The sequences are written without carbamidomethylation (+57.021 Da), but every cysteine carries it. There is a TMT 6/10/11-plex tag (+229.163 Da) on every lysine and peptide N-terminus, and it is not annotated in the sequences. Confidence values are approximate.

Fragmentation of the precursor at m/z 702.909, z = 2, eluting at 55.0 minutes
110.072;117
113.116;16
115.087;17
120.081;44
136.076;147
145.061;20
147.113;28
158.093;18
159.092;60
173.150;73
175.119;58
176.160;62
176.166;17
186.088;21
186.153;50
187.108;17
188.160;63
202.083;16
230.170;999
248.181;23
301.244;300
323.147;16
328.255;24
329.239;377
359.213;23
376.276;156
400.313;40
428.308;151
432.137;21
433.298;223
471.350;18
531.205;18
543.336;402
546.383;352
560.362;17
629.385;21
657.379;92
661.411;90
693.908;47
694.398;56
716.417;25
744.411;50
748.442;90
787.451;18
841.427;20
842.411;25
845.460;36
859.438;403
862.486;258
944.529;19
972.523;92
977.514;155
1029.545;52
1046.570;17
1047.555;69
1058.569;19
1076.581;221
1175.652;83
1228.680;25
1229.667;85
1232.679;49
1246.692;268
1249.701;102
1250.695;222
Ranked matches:
1. VVDNSDLGK | 99%
Mods: only the fixed ones | Monoisotopic mass: 1403.8026 Da | Cleavages seen: 8 of 8 | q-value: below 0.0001 | Source protein: Large ribosomal subunit protein uL14m (mRpL14, Q9W4Z2) | Location: 46-54
Fragment annotation: 230.170: whole tag | 859.438: b6+ | 543.336: b3+ | 329.239: b1+ | 546.383: y3+ | 301.244: a1+ | 862.486: y6+ | 433.298: y2+ | 1076.581: y8+ | 376.276: y1+ | 977.514: y7+ | 428.308: b2+ | 657.379: b4+ | 972.523: b7+ | 661.411: y4+ | 748.442: y5+ | 694.398: prec-NH3++ | 1029.545: b8+ | 744.411: b5+ | 693.908: prec-H2O++ | 400.313: a2+ | 845.460: y6-NH3+ | 842.411: b6-NH3+ | 716.417: a5+ | 432.137: int. DNSD | 629.385: a4+ | 841.427: b6-H2O+ | 1058.569: y8-H2O+ | 944.529: a7+ | 202.083: int. NS

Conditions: The biological material was derived from Drosophila melanogaster. Recorded for this sample: extract: iPOND streptavidin pull-down of EdU-labelled nascent chromatin; multiplexed conditions: EdU pulse and thymidine chase replicates. Protein digestion was performed with trypsin. Fragmented by HCD.